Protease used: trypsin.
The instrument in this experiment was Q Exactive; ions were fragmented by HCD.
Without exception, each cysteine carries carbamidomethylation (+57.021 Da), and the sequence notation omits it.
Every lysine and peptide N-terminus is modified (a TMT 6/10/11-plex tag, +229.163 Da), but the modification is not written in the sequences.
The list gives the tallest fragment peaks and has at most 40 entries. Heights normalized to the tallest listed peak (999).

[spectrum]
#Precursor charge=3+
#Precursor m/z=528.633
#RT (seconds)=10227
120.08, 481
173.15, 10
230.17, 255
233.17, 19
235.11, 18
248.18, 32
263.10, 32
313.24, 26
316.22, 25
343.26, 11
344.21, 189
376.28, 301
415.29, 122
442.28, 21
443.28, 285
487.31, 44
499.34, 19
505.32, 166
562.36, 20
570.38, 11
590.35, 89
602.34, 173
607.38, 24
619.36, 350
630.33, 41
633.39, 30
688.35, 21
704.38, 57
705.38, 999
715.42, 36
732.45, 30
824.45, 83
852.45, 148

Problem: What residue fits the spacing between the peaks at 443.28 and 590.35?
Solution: Gap of 147.07 observed, consistent with residue mass 147.07 for phenylalanine (F).

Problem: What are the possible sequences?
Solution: NVFDFLNEK
Assignment confidence: 0.99

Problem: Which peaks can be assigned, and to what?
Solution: {"b4": 705.38, "imm F": 120.08, "y3": 619.36, "y1": 376.28, "b2": 443.28, "whole tag": 230.17, "b1": 344.21, "y3-NH3": 602.34, "y2": 505.32, "b5": 852.45, "a2": 415.29, "b3": 590.35, "a5": 824.45, "y2-H2O": 487.31, "y4-NH3": 715.42, "internal-FD": 263.10, "y4": 732.45, "a1": 316.22, "b4-NH3": 688.35, "a3": 562.36, "internal-FD-CO": 235.11}

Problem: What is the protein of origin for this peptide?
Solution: Zinc finger CCCH-type with G patch domain-containing protein (ZGPAT, Q8N5A5), residues 413 to 421.

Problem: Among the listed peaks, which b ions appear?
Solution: b1, b2, b3, b4 and b5.

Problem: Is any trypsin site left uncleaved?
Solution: No missed sites.